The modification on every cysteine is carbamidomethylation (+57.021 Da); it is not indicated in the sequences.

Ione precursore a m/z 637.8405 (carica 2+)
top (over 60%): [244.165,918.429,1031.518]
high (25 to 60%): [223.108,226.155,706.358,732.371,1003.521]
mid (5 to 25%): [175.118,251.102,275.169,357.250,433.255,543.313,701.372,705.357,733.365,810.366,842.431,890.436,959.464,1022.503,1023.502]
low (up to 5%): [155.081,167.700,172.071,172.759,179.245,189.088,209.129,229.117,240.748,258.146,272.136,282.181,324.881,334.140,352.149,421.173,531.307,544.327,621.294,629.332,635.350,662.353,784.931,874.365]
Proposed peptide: LYRPSN[Deamidated]GELPK - 0.65
Measured neutral mass: 1273.666 Da
Fragment ions:
226.155  y2-18
244.165  y2
357.250  y3
433.255  b3
543.313  y5
629.332  precursor-17(2+)
732.371  b6
842.431  y8
890.436  a8
918.429  b8
1003.521  a9
1031.518  b9

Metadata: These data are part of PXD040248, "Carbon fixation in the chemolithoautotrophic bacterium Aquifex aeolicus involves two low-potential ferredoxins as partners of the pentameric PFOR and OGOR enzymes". The material is from Aquifex aeolicus. Sample conditions: strain: VF5; material: cells; medium: SME mineral medium with thiosulfate under H2/CO2; time: late exponential phase; extract: total protein extract (5% SDS), S-Trap digestion. The proteins had been digested by trypsin. The peptide ions were fragmented by HCD; the mass spectrometer was Q Exactive.